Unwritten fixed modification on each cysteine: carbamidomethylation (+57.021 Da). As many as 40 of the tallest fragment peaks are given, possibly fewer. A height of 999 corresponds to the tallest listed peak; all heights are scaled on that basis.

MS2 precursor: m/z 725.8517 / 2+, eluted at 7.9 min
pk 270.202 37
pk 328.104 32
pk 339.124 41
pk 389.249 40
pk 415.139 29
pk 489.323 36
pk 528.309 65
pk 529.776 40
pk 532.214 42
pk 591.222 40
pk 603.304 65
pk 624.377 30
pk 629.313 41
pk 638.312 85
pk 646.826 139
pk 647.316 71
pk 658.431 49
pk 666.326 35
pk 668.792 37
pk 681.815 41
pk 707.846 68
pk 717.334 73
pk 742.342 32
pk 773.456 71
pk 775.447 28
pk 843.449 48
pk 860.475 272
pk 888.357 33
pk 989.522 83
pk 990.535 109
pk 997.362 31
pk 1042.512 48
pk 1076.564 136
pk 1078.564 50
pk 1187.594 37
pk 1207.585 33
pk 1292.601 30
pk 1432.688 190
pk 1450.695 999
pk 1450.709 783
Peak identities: 389.249: y3 | 528.309: y5-NH3 | 529.776: y10-H2O²⁺ | 591.222: b6 | 603.304: y11²⁺ | 638.312: y12-NH3²⁺ | 646.826: y12²⁺ | 658.431: y6 | 681.815: y13-NH3²⁺ | 717.334: parent-NH3²⁺ | 773.456: y7 | 843.449: y8-NH3 | 860.475: y8 | 888.357: b9-H2O | 989.522: y9 | 1076.564: y10 | 1187.594: y11-H2O | 1450.695: parent
Candidate: ASSESESDLGVNKK [0.99]
Theoretical neutral mass: 1449.6947 Da
Backbone bonds with an ion: 8 of 13
Source protein: Cylicin-1 (Cylc1, A0A1B0GR13)
Protein positions: 491-504
Species: Mus musculus
Measured neutral mass: 1449.689 Da
Peptide ends: one end was not made by the enzyme
Order not shown by the fragments: A1-S2, L9-V11, N12-K14

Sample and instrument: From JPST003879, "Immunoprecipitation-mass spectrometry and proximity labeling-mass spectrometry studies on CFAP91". organism=Mus musculus. Sample details: method: nanoLC-MS/MS, timsTOF Pro. Digestion protease: trypsin.